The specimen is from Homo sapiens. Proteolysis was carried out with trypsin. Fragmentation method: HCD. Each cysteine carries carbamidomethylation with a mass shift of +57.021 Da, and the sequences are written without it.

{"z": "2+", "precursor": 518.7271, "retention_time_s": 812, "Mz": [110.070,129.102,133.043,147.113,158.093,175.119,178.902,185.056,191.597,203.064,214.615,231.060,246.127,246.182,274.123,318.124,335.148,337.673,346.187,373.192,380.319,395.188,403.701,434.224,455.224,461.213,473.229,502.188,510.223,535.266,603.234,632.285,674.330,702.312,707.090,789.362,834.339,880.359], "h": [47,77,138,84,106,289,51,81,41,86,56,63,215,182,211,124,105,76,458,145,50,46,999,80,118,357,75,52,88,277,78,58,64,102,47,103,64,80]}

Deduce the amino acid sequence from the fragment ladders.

The precursor is at m/z 518.7271, its charge is 2+, and its neutral mass is 1035.440 Da.

The y ions, taken from the C-terminus, build up from water plus a proton (19.018):
y1 175.119: +156.101 = R
y2 335.148: +160.029 = C(+57.02)
y3 434.224: +99.076 = V
y4 535.266: +101.042 = T
From the last y ion to the intact peptide (MH+): 501.18 = a stretch of undetermined residues

Take a proton (1.007) as the start and read the b series from the N-terminus:
b2 231.060: +230.053 = possibly D + D
b4 502.188: +271.128 = possibly D + R (order not shown)
b5 603.234: +101.046 = T
b6 702.312: +99.078 = V
(MH+ - H2O) less the final b ion: 316.12 = possibly C(+57.02) + R (order not shown)

These steps get as far as [230.053][271.128]TVCR, leaving the gaps open.

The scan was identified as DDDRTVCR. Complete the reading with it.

- DD: calculated 230.054, observed 230.053
- DR: calculated 271.128, observed 271.128
The peptide's calculated mass is 1035.440 Da.

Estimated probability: 99%
Matched peaks: 133.043 [immonium C(cam)]; 158.093 [y1-NH3]; 175.119 [y1]; 203.064 [a2]; 231.060 [b2]; 318.124 [y2-NH3]; 335.148 [y2]; 337.673 [y5-NH3 2+]; 346.187 [y5 2+]; 395.188 [y6-NH3 2+]; 403.701 [y6 2+]; 434.224 [y3]; 461.213 [y7 2+]; 502.188 [b4]; 535.266 [y4]; 603.234 [b5]; 674.330 [y5-NH3]; 702.312 [b6]; 789.362 [y6-NH3]